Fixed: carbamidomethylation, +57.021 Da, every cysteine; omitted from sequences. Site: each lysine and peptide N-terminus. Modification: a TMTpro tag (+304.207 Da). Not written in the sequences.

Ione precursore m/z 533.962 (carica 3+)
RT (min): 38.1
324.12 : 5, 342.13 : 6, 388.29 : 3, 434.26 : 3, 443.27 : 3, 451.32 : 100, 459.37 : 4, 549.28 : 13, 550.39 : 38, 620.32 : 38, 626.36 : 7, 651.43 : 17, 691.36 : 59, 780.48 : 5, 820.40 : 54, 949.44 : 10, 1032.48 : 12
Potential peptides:
* EDAAEETVK, probability 99%
Chemical formula: C56[13C]14H116N12[15N]4O25 | Intensity explained: 93% | From protein: Microtubule-associated protein 1A (MAP1A, P78559) | Species: Homo sapiens | Precursor neutral mass: 1598.864 Da
Matched peaks:
y1 +K 451.32
y2 +V 550.39
y3 +T 651.43
y4 +E 780.48
b1 +E 434.26
b2 +D 549.28
b3 +A 620.32
b4 +A 691.36
b5 +E 820.40
b6 +E 949.44
b7-H2O 1032.48

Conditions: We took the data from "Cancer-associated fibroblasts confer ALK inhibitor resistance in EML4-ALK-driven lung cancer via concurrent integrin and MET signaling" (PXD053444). Sample: Homo sapiens. Sample conditions: run type: fraction series; extract: whole proteome (no phospho-enrichment); tmt channels: vehicle (DMSO) or ALK inhibitor (AL1), monoculture or coculture with fibroblasts, 4 replicates each; fraction: 02. Proteins were cut into peptides with trypsin. Instrument used: Q Exactive.